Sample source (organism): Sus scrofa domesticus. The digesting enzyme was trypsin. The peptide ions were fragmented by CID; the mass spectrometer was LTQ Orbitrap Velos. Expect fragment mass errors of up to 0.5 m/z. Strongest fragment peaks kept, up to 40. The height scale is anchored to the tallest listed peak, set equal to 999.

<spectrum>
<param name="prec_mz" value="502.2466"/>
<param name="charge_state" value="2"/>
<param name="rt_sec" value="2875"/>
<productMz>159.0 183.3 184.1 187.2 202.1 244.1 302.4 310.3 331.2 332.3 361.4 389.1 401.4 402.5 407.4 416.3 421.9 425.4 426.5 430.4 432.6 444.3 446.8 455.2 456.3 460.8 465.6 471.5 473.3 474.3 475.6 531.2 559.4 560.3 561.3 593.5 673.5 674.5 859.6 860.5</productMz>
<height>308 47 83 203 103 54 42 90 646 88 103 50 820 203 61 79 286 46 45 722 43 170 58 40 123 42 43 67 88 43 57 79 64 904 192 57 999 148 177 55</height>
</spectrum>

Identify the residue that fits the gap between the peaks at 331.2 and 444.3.
The gap amounts to 113.1; the matching residue is leucine or isoleucine (L/I) at residue mass 113.1.

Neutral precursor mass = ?
1002.479 Da, obtained as 2 × (m/z − 1.00728).

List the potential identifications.
SGWISYYK
Match probability: 99%
Lower-ranked matches: n/a

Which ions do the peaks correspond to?
immonium W	159.0
y2	310.3
b3	331.2
a4	416.3
y6²⁺	430.4
b4	444.3
y3-NH3	456.3
y3	473.3
b5	531.2
y4	560.3
y4 isotope	561.3
y5	673.5
y5 isotope	674.5
y6	859.6
y6 isotope	860.5